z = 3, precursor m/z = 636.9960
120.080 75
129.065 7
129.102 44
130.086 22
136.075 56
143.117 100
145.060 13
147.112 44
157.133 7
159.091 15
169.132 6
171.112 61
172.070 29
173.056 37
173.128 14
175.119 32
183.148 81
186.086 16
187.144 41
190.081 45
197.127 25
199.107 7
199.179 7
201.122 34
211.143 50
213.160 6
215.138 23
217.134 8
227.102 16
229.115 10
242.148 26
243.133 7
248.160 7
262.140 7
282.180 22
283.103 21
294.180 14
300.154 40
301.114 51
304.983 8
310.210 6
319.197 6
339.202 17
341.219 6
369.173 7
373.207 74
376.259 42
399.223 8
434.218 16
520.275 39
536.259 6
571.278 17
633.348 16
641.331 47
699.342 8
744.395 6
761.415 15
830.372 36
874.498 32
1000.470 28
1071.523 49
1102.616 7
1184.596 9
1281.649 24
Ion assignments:
129.102: y1-18
130.086: y1-17
145.060: a2
147.112: y1
173.056: b2
242.148: int LAG
248.160: y2
282.180: int PLA
283.103: b3-18
301.114: b3
319.197: y3
339.202: int PLAG
434.218: y4
536.259: y10^2
571.278: y5
641.331: y12^2
699.342: y6
830.372: y7
1000.470: y9
1071.523: y10
1184.596: y11
1281.649: y12
Interpretation: DGQLTLPLAGIMQHDATK
Certainty: 0.99
Formula: C82H137N23O27S
Calculated monoisotopic mass: 1907.9775 Da
Share of listed intensity explained: 33%
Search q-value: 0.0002
From protein: Transcription initiation factor TFIID subunit 1 (Taf1, Q80UV9)
Observed mass: 1907.966 Da
Order not shown by the fragments: D1-G2, L4-L6, G10-I11

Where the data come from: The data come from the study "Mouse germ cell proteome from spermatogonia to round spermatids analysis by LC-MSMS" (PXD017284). Organism: Mus musculus. Experimental condition: material: male germ cells; fraction: fraction 3. Digest: trypsin. MS instrument: Q Exactive HF | fragmentation: HCD.